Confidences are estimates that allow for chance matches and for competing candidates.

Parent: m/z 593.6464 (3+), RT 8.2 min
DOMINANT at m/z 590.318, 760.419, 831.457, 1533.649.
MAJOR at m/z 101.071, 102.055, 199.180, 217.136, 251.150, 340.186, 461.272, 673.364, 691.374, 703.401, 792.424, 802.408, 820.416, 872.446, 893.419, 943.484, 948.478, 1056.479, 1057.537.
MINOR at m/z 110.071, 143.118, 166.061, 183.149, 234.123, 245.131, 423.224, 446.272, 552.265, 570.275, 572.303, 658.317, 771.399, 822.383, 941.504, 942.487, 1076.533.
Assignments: {"imm. Q": 101.071, "imm. E": 102.055, "imm. H": 110.071, "b(2)": 251.150, "int(PLE)": 340.186, "y(4)": 461.272, "int(PLETE)": 570.275, "y(5)-H2O": 572.303, "b(6)-H2O": 673.364, "b(6)": 691.374, "y(6)": 703.401, "y(7)": 760.419, "a(7)": 792.424, "b(7)-H2O": 802.408, "b(7)": 820.416, "y(8)": 831.457, "y(9)-H2O": 941.504, "y(9)-NH3": 942.487, "b(8)": 948.478, "b(10)": 1076.533}
Candidates, best first: {"IHPLETEQAGLESNLK": "99%"}
Modified residues: none
Precursor error: -2.1 ppm
Explained intensity: 56%
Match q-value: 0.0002
Observed mass: 1777.917 Da
Order not shown by the fragments: I1-H2, P3-T6, L11-E12, S13-K16

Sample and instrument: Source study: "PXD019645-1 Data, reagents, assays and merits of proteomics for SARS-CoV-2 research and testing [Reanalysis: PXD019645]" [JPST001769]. Proteins were proteolysed with trypsin. Run on Orbitrap Fusion Lumos.